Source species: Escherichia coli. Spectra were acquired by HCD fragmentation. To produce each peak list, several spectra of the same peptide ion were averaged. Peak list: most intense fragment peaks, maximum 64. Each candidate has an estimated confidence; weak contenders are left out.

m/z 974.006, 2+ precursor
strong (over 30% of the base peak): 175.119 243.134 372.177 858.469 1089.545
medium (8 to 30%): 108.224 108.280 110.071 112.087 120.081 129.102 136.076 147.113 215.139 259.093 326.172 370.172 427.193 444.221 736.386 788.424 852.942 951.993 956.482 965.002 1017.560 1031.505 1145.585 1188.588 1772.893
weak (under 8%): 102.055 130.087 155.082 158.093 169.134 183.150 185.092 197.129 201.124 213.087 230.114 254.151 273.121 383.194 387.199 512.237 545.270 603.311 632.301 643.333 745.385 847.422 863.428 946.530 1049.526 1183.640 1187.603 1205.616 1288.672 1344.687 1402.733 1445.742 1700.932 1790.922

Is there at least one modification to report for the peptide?
Yes. On the peptide: a sodium ion in place of a proton on D10.

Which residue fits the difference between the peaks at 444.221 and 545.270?
The gap amounts to 101.049; the matching residue is threonine (T) at residue mass 101.048.

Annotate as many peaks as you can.
102.055 = E immonium | 112.087 = R-NH3 immonium | 155.082 = internal GP | 158.093 = y1-NH3 | 169.134 = internal VP-CO | 175.119 = y1 | 185.092 = internal PD-CO | 197.129 = internal VP | 201.124 = internal IS | 213.087 = internal PD | 215.139 = a2 | 243.134 = b2 | 254.151 = internal GVP | 259.093 = internal EE | 273.121 = y2-NH3 | 370.172 = y3-NH3 | 372.177 = b3 | 387.199 = y3 | 427.193 = y4-NH3 | 444.221 = y4 | 545.270 = y5 | 603.311 = y11++ | 632.301 = y6 | 643.333 = b6 | 745.385 = y7 | 788.424 = y15++ | 852.942 = y16++ | 858.469 = y8 | 965.002 = parent-H2O++ | 1089.545 = b10 | 1187.603 = y11-H2O | 1188.588 = y11-NH3 | 1205.616 = y11 | 1344.687 = y13-NH3 | 1402.733 = b13 | 1772.893 = b17

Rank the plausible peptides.
IEELTGVPIDIISTGPDR + a sodium ion in place of a proton (+21.982 Da) (site open) (confidence 99%)